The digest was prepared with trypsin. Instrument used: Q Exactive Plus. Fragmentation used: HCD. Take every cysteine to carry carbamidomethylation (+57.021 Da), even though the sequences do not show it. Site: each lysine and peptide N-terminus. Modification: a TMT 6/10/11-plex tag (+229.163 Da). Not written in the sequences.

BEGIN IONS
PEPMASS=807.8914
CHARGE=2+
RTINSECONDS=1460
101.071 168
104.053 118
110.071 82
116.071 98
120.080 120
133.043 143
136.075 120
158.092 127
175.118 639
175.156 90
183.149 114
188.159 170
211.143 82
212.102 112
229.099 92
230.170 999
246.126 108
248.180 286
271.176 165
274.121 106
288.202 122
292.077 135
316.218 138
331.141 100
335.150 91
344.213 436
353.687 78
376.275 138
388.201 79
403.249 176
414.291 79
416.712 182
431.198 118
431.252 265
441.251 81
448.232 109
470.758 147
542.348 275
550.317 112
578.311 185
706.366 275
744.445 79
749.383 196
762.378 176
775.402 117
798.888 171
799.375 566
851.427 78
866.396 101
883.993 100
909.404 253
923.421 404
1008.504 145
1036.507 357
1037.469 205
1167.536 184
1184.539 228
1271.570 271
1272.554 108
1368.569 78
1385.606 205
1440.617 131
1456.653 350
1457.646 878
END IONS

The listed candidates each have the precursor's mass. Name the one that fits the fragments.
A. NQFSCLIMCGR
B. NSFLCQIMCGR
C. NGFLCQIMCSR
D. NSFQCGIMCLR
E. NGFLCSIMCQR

D. Matched fragment ions of the b and y series: 7 for A, 8 for B, 3 for C, 16 for D and 3 for E.

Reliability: very strong
Interpreted peaks: 101.071 (imm Q), 104.053 (imm M), 120.080 (imm F), 133.043 (imm C(cam)), 158.092 (y(1)-NH3), 175.118 (y(1)), 230.170 (intact tag), 246.126 (internal CL-CO), 271.176 (y(2)-NH3), 274.121 (internal CL), 288.202 (y(2)), 292.077 (internal MC), 316.218 (a(1)), 331.141 (internal CGI), 344.213 (b(1)), 403.249 (a(2)), 431.252 (b(2)), 448.232 (y(3)), 550.317 (a(3)), 578.311 (b(3)), 706.366 (b(4)), 749.383 (y(6)), 798.888 (precursor-H2O++), 799.375 (precursor-NH3++), 866.396 (b(5)), 909.404 (y(7)), 923.421 (b(6)), 1008.504 (a(7)), 1036.507 (b(7)), 1037.469 (y(8)), 1167.536 (b(8)), 1184.539 (y(9)), 1271.570 (y(10))